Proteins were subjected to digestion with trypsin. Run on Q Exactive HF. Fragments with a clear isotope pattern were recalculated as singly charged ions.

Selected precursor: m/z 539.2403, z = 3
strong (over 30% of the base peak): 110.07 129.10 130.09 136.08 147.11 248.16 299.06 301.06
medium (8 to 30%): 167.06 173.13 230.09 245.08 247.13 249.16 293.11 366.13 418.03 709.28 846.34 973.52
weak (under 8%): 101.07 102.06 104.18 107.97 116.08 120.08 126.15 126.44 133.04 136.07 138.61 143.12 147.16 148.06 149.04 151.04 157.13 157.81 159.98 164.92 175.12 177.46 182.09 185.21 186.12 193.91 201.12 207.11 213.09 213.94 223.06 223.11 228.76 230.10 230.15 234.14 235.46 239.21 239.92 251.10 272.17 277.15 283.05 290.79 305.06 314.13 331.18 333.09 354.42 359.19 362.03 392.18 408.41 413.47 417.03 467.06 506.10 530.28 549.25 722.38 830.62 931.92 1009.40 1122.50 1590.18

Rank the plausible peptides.
KSDYLYHC(cam)GDETK
Confidence: 99%
Next best: none in contention

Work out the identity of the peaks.
- y1, 147.11
- y2, 248.16
- y5, 549.25
- y6, 709.28
- y7, 846.34
- y8, 1009.40
- y1-H2O, 129.10
- y1-NH3, 130.09
- y2-H2O, 230.15
- y3-H2O, 359.19
- b3-NH3, 314.13
- int C(cam)GD, 333.09
- int SDY, 366.13
- int DYL, 392.18
- immonium E, 102.06
- immonium H, 110.07
- immonium C(cam), 133.04
- immonium Y, 136.08

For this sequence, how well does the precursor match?
The theoretical m/z is 539.2401, which gives an error of +0.4 ppm.

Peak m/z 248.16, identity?
The identity of the m/z 248.16 peak is y2: the last 2 residues (TK), charge 1+.

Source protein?
Sprouty-related, EVH1 domain-containing protein 1 (Spred1, Q924S8), residues 290 to 302.